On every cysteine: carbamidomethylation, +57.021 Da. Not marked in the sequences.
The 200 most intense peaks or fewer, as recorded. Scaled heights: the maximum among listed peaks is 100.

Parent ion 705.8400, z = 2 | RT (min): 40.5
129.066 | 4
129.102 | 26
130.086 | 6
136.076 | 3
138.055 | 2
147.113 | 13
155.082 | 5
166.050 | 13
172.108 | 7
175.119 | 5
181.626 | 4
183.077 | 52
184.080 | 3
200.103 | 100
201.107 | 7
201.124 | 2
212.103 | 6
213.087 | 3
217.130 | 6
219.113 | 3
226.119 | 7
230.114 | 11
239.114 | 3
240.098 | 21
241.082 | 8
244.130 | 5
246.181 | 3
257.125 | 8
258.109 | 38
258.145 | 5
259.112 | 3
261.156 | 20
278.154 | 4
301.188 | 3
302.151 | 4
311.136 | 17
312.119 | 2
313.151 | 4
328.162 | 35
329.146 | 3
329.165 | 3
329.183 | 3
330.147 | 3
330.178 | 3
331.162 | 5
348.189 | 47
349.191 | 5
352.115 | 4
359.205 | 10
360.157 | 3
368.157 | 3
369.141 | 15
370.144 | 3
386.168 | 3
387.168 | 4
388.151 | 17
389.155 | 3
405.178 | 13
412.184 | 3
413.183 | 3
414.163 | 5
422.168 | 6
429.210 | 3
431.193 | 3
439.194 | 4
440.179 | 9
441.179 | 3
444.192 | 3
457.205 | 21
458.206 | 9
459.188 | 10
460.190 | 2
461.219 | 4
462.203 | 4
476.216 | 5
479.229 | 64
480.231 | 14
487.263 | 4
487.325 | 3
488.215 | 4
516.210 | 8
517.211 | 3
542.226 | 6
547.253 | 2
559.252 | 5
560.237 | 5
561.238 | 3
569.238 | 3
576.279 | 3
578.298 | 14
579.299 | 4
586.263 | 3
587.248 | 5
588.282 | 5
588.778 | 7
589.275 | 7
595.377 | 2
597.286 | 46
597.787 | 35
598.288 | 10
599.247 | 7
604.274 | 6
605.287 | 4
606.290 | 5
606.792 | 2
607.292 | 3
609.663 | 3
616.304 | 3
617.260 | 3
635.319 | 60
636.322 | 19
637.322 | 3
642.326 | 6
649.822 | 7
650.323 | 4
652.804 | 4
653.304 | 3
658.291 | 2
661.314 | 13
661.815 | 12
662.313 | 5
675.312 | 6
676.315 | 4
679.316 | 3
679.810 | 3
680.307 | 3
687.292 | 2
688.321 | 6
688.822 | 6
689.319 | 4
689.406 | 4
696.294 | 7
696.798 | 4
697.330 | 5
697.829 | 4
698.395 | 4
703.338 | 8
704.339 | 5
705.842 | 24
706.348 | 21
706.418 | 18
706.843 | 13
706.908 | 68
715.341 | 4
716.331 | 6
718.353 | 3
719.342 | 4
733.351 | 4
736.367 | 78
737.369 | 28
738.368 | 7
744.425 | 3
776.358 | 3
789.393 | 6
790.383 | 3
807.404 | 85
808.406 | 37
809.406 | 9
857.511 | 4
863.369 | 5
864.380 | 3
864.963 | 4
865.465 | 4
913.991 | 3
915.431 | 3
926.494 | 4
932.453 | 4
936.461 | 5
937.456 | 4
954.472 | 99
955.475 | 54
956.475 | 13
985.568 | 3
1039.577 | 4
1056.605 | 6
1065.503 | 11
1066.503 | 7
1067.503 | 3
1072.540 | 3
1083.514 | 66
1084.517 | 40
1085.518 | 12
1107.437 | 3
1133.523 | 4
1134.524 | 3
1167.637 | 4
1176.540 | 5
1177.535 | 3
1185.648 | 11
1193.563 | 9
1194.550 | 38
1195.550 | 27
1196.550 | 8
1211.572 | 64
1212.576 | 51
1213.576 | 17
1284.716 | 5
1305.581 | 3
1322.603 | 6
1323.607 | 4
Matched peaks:
mz,ion
147.113,y1 +K
261.156,y2 +N
348.189,y3 +S
479.229,y4 +M
578.298,y5 +V
635.319,y6 +G
736.367,y7 +T
807.404,y8 +A
954.472,y9 +F
1083.514,y10 +E
1211.572,y11 +Q
606.290,y11^2+
200.103,b2 +AQ
328.162,b3 +Q
457.205,b4 +E
604.274,b5 +F
675.312,b6 +A
776.358,b7 +T
932.453,b9 +GV
129.102,y1-18
130.086,y1-17
244.130,y2-17
330.178,y3-18
331.162,y3-17
461.219,y4-18
462.203,y4-17
718.353,y7-18
719.342,y7-17
789.393,y8-18
790.383,y8-17
936.461,y9-18
1065.503,y10-18
1193.563,y11-18
1194.550,y11-17
597.286,y11-18^2+
1322.603,y12-17
661.314,y12-18^2+
183.077,b2-17
311.136,b3-17
439.194,b4-18
440.179,b4-17
586.263,b5-18
587.248,b5-17
658.291,b6-17
172.108,a2
429.210,a4
576.279,a5
697.330,prec-17^2+
705.842,prec^2+
212.103,int(ATG-18)
219.113,int(FA)
230.114,int(ATG)
240.098,int(QE-18)
257.125,int(QQ)
258.109,int(QE)
258.145,int(TGV)
329.183,int(ATGV)
368.157,int(QQE-18)
386.168,int(QQE)
387.168,int(QEF-18)
405.178,int(QEF)
476.216,int(QEFA)
184.080,b2-17 iso1
201.107,b2 iso1
259.112,int(QE) iso1
329.165,b3 iso1
349.191,y3 iso1
441.179,b4-17 iso1
458.206,b4 iso1
480.231,y4 iso1
579.299,y5 iso1
597.787,y11-18^2+ iso1
598.288,y11-18^2+ iso2
606.792,y11^2+ iso1
607.292,y11^2+ iso2
636.322,y6 iso1
637.322,y6 iso2
661.815,y12-18^2+ iso1
662.313,y12-18^2+ iso2
676.315,b6 iso1
697.829,prec-17^2+ iso1
706.348,prec^2+ iso1
737.369,y7 iso1
738.368,y7 iso2
808.406,y8 iso1
809.406,y8 iso2
955.475,y9 iso1
956.475,y9 iso2
1066.503,y10-18 iso1
1067.503,y10-18 iso2
1084.517,y10 iso1
1085.518,y10 iso2
1195.550,y11-17 iso1
1196.550,y11-17 iso2
1212.576,y11 iso1
1213.576,y11 iso2
1323.607,y12-17 iso1
Candidate: AQQEFATGVMSNK
Conf.: 99%
Modifications: none; Formula: C59H95N17O21S; Mass error: +3.2 ppm

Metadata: This sample is of Cricetulus griseus origin. Recorded for this sample: strain: CHO-K1GS (non-antibody producing); material: cell pellet; medium: CD FortiCHO with 4 mM L-glutamine; treatment: cycloheximide before harvest; dose: 100 µg/ml for 5 min; time: 96 h (exponential phase). Cleavage enzyme: trypsin. Spectra from Orbitrap Eclipse, fragmentation method HCD.